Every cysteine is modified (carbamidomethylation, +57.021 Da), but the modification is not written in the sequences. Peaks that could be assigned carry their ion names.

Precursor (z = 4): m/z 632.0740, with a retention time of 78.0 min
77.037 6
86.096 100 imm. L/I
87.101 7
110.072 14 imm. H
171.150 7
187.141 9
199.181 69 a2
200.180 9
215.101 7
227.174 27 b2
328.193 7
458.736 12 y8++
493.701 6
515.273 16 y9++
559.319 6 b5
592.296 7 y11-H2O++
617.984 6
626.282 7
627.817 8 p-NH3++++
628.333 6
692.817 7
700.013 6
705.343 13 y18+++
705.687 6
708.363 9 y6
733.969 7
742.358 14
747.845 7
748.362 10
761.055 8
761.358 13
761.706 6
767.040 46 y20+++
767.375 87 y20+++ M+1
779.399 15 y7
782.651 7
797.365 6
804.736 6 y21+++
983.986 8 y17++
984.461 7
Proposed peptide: LIGQFNYHHTIGDIHAFIDASR
Est. probability: 90%
Could also be: none
Formula: C115H169N33O32 | Mass error: +2.3 ppm | Intensity explained: 71% | Cleavages seen: 8 of 21 | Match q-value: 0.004 | Precursor neutral mass: 2524.267 Da

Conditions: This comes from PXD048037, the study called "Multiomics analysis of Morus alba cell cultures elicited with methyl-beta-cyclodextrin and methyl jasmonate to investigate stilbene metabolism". The biological material was derived from Morus alba. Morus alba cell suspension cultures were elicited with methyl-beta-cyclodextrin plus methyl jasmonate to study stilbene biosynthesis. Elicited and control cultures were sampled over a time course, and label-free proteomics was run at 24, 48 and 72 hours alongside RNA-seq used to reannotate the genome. Sample details: material: suspension culture cells; extract: total protein, phenol extraction, tryptic digest. Cleavage enzyme: trypsin. Run on 6550 iFunnel Q-TOF LC/MS, fragmented with CID.